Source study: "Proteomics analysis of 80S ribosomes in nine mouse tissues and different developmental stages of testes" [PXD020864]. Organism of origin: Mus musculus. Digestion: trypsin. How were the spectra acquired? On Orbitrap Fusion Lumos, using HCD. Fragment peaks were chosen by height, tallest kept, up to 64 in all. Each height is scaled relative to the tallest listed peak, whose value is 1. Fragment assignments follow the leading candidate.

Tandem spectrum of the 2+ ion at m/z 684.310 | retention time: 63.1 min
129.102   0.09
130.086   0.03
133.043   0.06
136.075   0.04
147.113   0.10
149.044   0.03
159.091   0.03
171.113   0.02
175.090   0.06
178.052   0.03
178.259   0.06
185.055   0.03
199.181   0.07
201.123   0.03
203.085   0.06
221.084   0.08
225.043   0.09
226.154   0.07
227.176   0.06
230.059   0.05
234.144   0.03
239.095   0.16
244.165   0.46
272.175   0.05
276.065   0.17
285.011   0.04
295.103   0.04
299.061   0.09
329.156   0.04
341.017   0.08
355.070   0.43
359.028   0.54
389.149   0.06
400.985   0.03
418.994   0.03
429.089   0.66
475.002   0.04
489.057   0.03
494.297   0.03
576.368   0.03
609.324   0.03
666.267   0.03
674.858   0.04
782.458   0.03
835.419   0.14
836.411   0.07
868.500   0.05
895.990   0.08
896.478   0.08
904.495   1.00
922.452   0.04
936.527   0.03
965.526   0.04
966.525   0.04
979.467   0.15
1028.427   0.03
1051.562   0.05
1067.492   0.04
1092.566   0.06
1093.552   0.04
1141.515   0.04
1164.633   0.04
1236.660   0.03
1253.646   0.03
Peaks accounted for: 129.102 -> y1-H2O, 130.086 -> y1-NH3, 133.043 -> a1, 147.113 -> y1, 234.144 -> y2, 276.065 -> b2, 389.149 -> b3, 494.297 -> y4, 609.324 -> y5, 835.419 -> y7, 922.452 -> y8, 979.467 -> y9, 1092.566 -> y10
Likeliest peptide: C[Carbamidomethyl]DLGSPEDFLSK (prob. 90%)
Molecular formula: C58H90N14O22S
Theoretical neutral mass: 1366.6075 Da
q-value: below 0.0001
From protein: ATP-dependent RNA helicase DHX29 (Dhx29, Q6PGC1)
Observed mass: 1366.605 Da